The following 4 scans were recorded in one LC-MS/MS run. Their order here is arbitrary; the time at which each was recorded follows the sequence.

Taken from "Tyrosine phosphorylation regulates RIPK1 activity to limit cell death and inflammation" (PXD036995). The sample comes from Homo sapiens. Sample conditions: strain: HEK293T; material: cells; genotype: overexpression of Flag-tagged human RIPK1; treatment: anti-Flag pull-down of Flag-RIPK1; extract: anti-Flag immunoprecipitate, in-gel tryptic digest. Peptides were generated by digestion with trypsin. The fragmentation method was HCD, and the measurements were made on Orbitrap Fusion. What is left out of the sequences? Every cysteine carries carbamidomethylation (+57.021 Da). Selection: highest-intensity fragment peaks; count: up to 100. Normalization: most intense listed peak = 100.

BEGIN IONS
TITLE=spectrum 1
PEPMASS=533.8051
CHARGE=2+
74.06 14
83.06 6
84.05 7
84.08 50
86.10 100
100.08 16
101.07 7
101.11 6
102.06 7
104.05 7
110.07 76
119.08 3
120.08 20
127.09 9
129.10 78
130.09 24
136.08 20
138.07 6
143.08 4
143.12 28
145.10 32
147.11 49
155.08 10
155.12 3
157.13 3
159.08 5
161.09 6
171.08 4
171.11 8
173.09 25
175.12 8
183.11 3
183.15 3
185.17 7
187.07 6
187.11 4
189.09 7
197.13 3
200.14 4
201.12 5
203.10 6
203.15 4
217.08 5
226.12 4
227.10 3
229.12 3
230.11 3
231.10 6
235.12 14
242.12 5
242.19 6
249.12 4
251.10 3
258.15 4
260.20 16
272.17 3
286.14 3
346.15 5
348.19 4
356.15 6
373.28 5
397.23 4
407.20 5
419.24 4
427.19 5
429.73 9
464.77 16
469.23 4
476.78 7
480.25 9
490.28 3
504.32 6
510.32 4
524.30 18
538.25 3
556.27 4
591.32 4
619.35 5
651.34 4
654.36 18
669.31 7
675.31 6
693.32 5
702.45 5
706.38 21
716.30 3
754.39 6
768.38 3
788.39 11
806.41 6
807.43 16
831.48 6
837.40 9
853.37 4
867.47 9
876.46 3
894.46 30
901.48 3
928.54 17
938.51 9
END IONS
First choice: KALYALMEK (highly likely) / HPEELSLLK as its M+1 isotope (less likely)
Assigned peaks, taking the likeliest candidate: 84.05 = imm E-H2O; 84.08 = imm K-NH3; 86.10 = imm L/I; 101.11 = a1; 102.06 = imm E; 104.05 = imm M; 129.10 = y1-H2O; 130.09 = y1-NH3; 136.08 = imm Y; 147.11 = y1; 183.11 = b2-NH3; 200.14 = b2; 258.15 = y2-H2O; 348.19 = ALY internal; 407.20 = y3; 591.32 = y5; 754.39 = y6; 867.47 = y7; 938.51 = y8
Another precursor seems to contribute: ATSTSDMLLK (2+), giving 173.09 = b2; 260.20 = y2; 373.28 = y3; 504.32 = y4; 619.35 = y5; 807.43 = y7; 894.46 = y8
RT: 39.0 min

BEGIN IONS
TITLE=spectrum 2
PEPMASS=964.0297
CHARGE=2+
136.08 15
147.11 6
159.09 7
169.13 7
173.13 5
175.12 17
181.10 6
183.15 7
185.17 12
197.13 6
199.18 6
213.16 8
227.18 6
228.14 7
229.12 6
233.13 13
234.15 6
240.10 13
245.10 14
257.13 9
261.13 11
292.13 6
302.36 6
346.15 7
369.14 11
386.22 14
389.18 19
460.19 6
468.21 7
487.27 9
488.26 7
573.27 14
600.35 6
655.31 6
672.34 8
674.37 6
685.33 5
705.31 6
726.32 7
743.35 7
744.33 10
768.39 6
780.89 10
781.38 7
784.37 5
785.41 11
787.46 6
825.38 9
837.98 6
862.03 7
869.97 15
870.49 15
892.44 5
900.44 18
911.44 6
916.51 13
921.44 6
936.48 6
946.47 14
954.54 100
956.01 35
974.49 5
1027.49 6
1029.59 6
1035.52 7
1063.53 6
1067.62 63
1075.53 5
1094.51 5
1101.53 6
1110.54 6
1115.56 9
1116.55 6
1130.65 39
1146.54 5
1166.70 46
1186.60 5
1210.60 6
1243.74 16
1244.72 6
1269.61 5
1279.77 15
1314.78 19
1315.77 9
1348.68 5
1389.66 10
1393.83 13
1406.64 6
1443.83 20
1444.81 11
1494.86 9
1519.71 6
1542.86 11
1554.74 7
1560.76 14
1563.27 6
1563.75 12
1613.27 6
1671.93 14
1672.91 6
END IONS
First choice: TSPM(+15.99)TNLVLPSAVLTPNR (almost certain)
Assigned peaks: 175.12 = y1; 346.15 = PM(+15.99)T internal; 386.22 = y3; 460.19 = PM(+15.99)TN internal; 487.27 = y4; 573.27 = PM(+15.99)TNL internal; 600.35 = y5; 672.34 = PM(+15.99)TNLV internal; 743.35 = b7-H2O; 744.33 = b7-NH3; 837.98 = y16-CH4SO^2; 869.97 = y16^2; 954.54 = y9; 1067.62 = y10; 1166.70 = y11; 1210.60 = b12-H2O; 1279.77 = y12; 1393.83 = y13; 1494.86 = y14
RT: 74.0 min

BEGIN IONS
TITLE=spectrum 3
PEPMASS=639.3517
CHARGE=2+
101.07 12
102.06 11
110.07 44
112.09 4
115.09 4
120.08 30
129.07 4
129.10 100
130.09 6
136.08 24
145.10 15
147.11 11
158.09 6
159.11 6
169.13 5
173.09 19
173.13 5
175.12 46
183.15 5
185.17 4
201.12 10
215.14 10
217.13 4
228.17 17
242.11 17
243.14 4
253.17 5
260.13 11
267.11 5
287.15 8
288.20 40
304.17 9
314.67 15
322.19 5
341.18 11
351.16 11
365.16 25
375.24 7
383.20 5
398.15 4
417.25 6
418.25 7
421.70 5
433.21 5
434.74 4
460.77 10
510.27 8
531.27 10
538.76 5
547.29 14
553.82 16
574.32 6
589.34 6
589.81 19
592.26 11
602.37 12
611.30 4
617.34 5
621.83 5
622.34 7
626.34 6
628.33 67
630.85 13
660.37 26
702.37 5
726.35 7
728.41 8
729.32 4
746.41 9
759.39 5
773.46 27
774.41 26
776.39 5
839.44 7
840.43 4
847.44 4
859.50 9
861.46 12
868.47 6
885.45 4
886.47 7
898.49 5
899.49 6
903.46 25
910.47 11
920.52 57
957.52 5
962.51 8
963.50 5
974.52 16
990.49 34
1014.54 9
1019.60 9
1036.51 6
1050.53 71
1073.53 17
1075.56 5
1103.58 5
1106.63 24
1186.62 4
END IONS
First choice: FRDLTVEELR (almost certain)
Assigned peaks: 102.06 = imm E; 112.09 = imm R-NH3; 120.08 = imm F; 158.09 = y1-NH3; 175.12 = y1; 287.15 = b2-NH3; 288.20 = y2; 314.67 = y5-NH3^2; 417.25 = y3; 628.33 = y5-NH3; 630.85 = parent-NH3^2; 746.41 = y6; 859.50 = y7; 861.46 = b7; 962.51 = a8; 974.52 = y8; 990.49 = b8; 1103.58 = b9
RT: 44.4 min

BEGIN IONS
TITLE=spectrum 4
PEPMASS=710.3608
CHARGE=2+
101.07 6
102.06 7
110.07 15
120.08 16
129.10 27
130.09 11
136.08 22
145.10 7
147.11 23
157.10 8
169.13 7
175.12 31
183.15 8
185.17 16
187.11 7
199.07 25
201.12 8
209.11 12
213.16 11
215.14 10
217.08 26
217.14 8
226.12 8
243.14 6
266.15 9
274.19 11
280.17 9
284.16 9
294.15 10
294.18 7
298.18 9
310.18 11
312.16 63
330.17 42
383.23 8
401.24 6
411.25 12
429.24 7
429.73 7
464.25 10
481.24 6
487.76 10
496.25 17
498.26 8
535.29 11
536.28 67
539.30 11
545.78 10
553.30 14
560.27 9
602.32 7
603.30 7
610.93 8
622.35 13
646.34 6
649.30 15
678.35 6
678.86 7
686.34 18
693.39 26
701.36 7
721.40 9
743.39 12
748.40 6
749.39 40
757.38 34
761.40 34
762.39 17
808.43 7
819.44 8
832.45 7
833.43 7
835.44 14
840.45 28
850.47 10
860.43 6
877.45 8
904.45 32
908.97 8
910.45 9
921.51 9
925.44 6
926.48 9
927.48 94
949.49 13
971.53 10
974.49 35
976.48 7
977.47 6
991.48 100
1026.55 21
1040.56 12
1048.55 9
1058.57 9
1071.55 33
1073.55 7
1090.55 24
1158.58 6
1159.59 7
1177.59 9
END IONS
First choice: ESLVSFAM(+15.99)QHVR (almost certain)
Assigned peaks: 101.07 = imm Q; 102.06 = a1; 110.07 = imm H; 120.08 = imm F; 175.12 = y1; 199.07 = b2-H2O; 217.08 = b2; 274.19 = y2; 312.16 = b3-H2O; 330.17 = b3; 401.24 = a4; 411.25 = y3; 429.24 = b4; 496.25 = y8^2; 498.26 = b5-H2O; 539.30 = y4; 545.78 = y9^2; 602.32 = y10^2; 678.35 = parent-CH4SO^2; 678.86 = parent-CH4SO^2 M+1; 686.34 = y5; 701.36 = parent-H2O^2; 757.38 = y6; 840.45 = y7-CH4SO; 904.45 = y7; 927.48 = y8-CH4SO; 991.48 = y8; 1026.55 = y9-CH4SO; 1090.55 = y9
RT: 50.4 min